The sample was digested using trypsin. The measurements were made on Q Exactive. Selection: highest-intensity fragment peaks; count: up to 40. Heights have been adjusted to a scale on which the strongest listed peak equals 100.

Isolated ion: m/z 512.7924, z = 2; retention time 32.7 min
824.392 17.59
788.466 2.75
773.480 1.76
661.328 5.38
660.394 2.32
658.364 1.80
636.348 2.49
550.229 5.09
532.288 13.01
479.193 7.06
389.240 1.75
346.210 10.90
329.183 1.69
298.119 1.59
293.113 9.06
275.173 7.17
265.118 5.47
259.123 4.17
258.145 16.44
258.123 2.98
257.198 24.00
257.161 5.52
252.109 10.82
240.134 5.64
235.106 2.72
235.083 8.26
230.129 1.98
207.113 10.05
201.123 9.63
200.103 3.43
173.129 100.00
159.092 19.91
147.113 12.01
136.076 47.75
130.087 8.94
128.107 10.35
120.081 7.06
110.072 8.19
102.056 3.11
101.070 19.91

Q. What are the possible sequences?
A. {"NHITGILEK": "98%"}

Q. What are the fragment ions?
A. 102.056 is Imm-E, 110.072 is Imm-H, 130.087 is y1-NH3, 147.113 is y1, 235.083 is b2-NH3, 252.109 is b2, 258.145 is y2-H2O, 389.240 is y3, 636.348 is b6, 660.394 is y6, 773.480 is y7
Likely co-fragmented peptide: TVYEWAQK (2+, m/z 512.76): 201.123 is b2, 275.173 is y2, 346.210 is y3, 532.288 is y4, 661.328 is y5, 824.392 is y6